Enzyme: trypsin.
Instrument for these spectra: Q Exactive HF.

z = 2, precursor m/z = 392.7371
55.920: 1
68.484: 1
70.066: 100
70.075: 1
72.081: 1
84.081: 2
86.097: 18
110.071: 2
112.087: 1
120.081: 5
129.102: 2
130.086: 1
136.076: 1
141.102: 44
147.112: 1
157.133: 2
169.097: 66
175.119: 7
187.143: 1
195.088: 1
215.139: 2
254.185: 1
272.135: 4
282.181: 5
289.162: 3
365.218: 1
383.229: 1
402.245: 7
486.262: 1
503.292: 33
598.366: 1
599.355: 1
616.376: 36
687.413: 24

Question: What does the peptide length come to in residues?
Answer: 7 residues long.

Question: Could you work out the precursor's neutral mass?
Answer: The value is 783.460 Da, the product of (m/z − 1.00728) and 2.

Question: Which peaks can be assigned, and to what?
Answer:
m/z 175.119: y1 +R
m/z 289.162: y2 +N
m/z 402.245: y3 +I
m/z 503.292: y4 +T
m/z 616.376: y5 +I
m/z 687.413: y6 +A
m/z 169.097: b2 +PA
m/z 282.181: b3 +I
m/z 383.229: b4 +T
m/z 272.135: y2-NH3
m/z 486.262: y4-NH3
m/z 598.366: y5-H2O
m/z 599.355: y5-NH3
m/z 365.218: b4-H2O
m/z 141.102: a2
m/z 254.185: a3
m/z 187.143: int IT-CO
m/z 215.139: int IT
m/z 70.066: imm. P
m/z 86.097: imm. L/I
m/z 112.087: imm. R-NH3

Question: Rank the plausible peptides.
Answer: PAITINR
P(correct): 99%